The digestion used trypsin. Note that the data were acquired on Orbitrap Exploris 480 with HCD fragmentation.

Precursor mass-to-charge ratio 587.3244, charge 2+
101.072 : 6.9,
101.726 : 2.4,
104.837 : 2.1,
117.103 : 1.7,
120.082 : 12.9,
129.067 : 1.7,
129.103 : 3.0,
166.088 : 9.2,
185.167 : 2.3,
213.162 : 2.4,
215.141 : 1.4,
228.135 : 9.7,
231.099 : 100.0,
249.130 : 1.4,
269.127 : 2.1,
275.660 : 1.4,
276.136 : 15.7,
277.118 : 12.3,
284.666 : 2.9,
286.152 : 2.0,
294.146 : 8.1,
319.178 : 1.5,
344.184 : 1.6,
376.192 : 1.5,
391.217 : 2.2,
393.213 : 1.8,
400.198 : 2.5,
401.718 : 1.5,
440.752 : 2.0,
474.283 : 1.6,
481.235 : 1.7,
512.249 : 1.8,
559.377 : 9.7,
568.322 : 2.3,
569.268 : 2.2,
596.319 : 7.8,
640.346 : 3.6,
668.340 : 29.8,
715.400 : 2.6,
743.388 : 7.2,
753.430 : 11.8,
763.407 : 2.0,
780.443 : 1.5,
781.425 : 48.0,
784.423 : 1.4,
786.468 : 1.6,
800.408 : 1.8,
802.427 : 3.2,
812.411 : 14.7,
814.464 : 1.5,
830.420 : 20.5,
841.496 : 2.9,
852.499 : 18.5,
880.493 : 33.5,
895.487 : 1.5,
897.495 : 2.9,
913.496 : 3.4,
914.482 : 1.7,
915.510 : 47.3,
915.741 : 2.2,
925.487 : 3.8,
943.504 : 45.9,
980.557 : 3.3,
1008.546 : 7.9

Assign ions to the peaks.
166.088 -> y1; 294.146 -> y2; 393.213 -> y3; 286.152 -> b2; 512.249 -> b4; 569.268 -> b5; 668.340 -> b6; 781.425 -> b7; 391.217 -> b7++; 880.493 -> b8; 440.752 -> b8++; 1008.546 -> b9; 277.118 -> y2-NH3; 376.192 -> y3-NH3; 269.127 -> b2-NH3; 276.136 -> b5-H2O++; 763.407 -> b7-H2O; 640.346 -> a6; 753.430 -> a7; 852.499 -> a8; 980.557 -> a9; 101.072 -> imm(Q); 120.082 -> imm(F)

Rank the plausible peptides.
ERPEGVIVQF, probability 90%